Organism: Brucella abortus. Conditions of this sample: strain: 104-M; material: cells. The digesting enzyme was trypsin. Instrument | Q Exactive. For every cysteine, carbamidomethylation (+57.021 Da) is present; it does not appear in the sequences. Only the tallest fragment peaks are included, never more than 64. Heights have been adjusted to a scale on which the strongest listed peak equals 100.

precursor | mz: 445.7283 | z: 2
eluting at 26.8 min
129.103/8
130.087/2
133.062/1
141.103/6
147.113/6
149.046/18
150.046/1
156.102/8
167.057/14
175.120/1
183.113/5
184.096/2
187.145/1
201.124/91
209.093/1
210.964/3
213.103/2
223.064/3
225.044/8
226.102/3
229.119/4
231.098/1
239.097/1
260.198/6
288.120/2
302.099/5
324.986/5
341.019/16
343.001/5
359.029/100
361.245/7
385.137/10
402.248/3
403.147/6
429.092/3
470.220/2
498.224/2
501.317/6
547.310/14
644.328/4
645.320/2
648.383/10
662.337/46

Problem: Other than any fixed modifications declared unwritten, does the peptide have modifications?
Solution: No, none.

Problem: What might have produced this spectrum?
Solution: {"DIDGETLK": 0.99}

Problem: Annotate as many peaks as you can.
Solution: {"y1-H2O": 129.103, "y1-NH3": 130.087, "y1": 147.113, "a2": 201.124, "b2": 229.119, "internal-ET": 231.098, "y2": 260.198, "internal-GET": 288.120, "internal-DGE": 302.099, "y3": 361.245, "internal-DGET": 403.147, "y5": 547.310, "y6-H2O": 644.328, "y6": 662.337}